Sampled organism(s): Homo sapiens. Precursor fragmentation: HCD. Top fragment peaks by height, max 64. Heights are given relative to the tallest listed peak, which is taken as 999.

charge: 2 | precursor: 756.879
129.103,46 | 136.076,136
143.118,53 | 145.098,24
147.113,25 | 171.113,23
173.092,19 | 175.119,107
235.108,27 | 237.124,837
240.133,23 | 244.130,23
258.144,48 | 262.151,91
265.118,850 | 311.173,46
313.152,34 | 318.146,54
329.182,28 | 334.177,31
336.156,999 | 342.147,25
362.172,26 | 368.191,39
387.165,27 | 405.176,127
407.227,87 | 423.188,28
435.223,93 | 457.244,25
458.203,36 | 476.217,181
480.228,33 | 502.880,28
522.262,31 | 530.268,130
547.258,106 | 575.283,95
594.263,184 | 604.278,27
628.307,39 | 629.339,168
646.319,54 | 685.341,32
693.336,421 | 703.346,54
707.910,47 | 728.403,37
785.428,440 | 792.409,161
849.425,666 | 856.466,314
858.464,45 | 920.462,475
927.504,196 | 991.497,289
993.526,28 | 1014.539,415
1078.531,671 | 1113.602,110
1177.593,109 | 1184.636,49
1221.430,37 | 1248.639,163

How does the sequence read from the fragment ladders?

Converting the precursor at m/z 756.879 (2+) to neutral mass gives 1511.743 Da.

y series (read from the C-terminus; start 19.018, water plus a proton):
y1 175.119: +156.101 = R
y2 262.151: +87.032 = S
y4 480.228: +218.077 = a mass that would fit A + M(+15.99), or M + S
y5 594.263: +114.035 = N
y6 693.336: +99.073 = V
y7 792.409: +99.073 = V
y8 849.425: +57.016 = G
y9 920.462: +71.037 = A
y10 991.497: +71.035 = A
y11 1078.531: +87.034 = S
y12 1177.593: +99.062 = V
y13 1248.639: +71.046 = A
From the final y ion to the whole peptide (MH+): 264.11 = a mass that would fit T + Y

b-ion series, N-terminus onward, starting at 1.007 (a proton):
b2 265.118: +264.111 = a mass that would fit T + Y
b3 336.156: +71.038 = A
b4 435.223: +99.067 = V

These singly charged ions give only part of the sequence: [gap 264.111]AVSAAGVVN[gap 218.077]SR.

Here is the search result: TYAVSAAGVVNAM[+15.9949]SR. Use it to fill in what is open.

TY weighs 264.111, for the gap of 264.111.
AM[+15.9949] weighs 218.073, for the gap of 218.077.
The peptide's calculated mass is 1511.740 Da.

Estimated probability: 99%
Interpreted peaks: 336.156 = b3, 265.118 = b2, 237.124 = a2, 1078.531 = y11, 849.425 = y8, 920.462 = y9, 785.428 = y8-CH4SO, 693.336 = y6, 1014.539 = y11-CH4SO, 856.466 = y9-CH4SO, 991.497 = y10, 927.504 = y10-CH4SO, 594.263 = y5, 629.339 = y6-CH4SO, 1248.639 = y13, 792.409 = y7, 136.076 = imm(Y), 530.268 = y5-CH4SO, 1113.602 = y12-CH4SO, 1177.593 = y12, 175.119 = y1, 575.283 = b6-H2O, 435.223 = b4, 262.151 = y2, 407.227 = a4, 646.319 = b7-H2O, 318.146 = b3-H2O, 703.346 = b8-H2O, 143.118 = int(AV-CO), 1184.636 = y13-CH4SO, 258.144 = int(AVS), 728.403 = y7-CH4SO, 480.228 = y4, 334.177 = int(YAV), 329.182 = int(AVSA), 235.108 = int(YA), 171.113 = int(AV), 240.133 = int(AVS-H2O)